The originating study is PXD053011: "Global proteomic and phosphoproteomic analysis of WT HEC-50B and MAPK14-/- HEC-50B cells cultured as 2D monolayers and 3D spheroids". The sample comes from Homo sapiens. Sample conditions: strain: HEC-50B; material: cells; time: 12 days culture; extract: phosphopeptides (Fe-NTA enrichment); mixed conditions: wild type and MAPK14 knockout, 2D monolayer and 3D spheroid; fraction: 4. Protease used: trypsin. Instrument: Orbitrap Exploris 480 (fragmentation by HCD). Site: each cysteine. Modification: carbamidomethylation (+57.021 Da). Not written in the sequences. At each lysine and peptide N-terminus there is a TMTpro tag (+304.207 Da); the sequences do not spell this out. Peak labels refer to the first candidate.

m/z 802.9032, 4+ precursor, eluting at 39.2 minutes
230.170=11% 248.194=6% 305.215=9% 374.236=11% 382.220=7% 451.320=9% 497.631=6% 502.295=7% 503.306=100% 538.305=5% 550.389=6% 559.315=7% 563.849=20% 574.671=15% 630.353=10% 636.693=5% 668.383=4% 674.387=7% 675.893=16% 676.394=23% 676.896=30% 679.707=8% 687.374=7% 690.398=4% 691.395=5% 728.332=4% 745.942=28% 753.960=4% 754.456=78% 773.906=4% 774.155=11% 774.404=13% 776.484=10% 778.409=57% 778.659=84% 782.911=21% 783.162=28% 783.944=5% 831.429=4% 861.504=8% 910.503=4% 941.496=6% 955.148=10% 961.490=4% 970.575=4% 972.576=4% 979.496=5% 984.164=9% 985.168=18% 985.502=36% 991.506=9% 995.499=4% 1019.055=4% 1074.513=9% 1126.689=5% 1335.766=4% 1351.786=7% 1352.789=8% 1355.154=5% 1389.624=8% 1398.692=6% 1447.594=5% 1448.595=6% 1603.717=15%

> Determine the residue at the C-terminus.
Lysine, K.

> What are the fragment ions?
451.320 y1, 550.389 y2, 776.484 y4, 1126.689 y7, 563.849 y7++, 754.456 y10++, 503.306 y10+++, 861.504 y12++, 574.671 y12+++, 636.693 y14+++, 1019.055 y15++, 679.707 y15+++, 728.332 b4, 745.942 y10-NH3++, 910.503 y13-NH3++, 502.295 b2-H3PO4, 559.315 b3-H3PO4, 630.353 b4-H3PO4, 687.374 b5-H3PO4, 774.404 b6-H3PO4, 831.429 b7-H3PO4, 1074.513 b9-H3PO4, 1389.624 b12-H3PO4, 1603.717 b14-H3PO4, 778.409 parent-H3PO4++++, 382.220 int(PQR), 305.215 intact tag, 778.659 parent-H3PO4++++ isotope

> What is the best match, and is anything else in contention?
S(ph)QGAGSGQDEADVDPQRPPRPEVK, 99%

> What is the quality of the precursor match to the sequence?
The computed m/z is 802.9024; the error is therefore +0.9 ppm.

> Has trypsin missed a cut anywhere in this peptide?
No site was missed.